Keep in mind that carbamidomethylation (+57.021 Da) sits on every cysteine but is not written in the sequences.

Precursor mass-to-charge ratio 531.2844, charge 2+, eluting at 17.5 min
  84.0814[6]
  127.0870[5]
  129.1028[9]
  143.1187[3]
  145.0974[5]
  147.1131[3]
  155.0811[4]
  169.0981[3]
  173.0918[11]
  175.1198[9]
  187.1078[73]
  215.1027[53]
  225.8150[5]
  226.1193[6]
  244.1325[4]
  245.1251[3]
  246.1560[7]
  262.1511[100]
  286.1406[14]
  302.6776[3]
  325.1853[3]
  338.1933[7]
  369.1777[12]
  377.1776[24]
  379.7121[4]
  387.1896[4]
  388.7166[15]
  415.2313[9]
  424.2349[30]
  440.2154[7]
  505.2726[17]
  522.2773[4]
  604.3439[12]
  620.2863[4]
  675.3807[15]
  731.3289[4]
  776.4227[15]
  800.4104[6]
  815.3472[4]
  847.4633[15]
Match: DVATAVKN[Deamidated]SR
Conf.: confident
Modifications: deamidation on N8
Matched intensity: 88%
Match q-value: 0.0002
Protein's organism: Streptomyces peucetius
What each peak is:
262.15 → y2
187.11 → a2
215.10 → b2
424.23 → y8(2+)
377.18 → y3
505.27 → y4
675.38 → y6
388.72 → y7(2+)
847.46 → y8
776.42 → y7
286.14 → b3
604.34 → y5
369.18 → b4-18
173.09 → internal-AT
415.23 → y8-18(2+)
175.12 → y1
338.19 → y6(2+)
440.22 → b5-18
800.41 → b8
84.08 → imm K-17
145.10 → internal-AT-28
387.19 → b4
155.08 → internal-AT-18
522.28 → precursor-18(2+)
379.71 → y7-18(2+)
245.13 → y2-17
302.68 → y5(2+)

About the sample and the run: This sample is of Streptomyces peucetius subsp. caesius origin. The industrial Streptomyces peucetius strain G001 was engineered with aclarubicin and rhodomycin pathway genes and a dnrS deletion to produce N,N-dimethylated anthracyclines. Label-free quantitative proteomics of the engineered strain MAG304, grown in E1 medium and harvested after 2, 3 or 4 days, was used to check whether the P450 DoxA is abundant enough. The peptides come from proteins digested with trypsin. Fragmentation: HCD; instrument: Q Exactive HF.